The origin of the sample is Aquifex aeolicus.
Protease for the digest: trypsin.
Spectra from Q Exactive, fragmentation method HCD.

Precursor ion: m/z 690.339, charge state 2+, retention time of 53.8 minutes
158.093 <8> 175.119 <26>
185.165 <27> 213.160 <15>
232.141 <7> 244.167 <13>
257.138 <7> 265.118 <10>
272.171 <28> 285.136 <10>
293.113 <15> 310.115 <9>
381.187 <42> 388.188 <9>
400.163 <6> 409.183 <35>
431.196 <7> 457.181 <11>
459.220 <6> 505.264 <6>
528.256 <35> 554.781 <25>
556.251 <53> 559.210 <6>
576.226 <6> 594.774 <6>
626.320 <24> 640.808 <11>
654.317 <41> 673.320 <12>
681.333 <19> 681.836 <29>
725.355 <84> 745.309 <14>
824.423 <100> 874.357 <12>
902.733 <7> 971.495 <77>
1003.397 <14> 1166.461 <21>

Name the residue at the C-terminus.
Arginine, written R.

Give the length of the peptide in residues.
It contains 13 residues.

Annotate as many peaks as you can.
158.093 (y1-17), 175.119 (y1), 232.141 (y2), 257.138 (int HF-28), 265.118 (int TY), 285.136 (int HF), 310.115 (int GDH), 381.187 (a4), 400.163 (int DHF), 409.183 (b4), 457.181 (int GDHF), 528.256 (a5), 554.781 (y10^2), 556.251 (b5), 640.808 (y12^2), 654.317 (y6), 681.333 (p-18^2), 681.836 (p-18^2+i), 725.355 (y7), 824.423 (y8), 971.495 (y9)

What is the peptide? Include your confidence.
* VGDHFVAGTTYGR | 0.99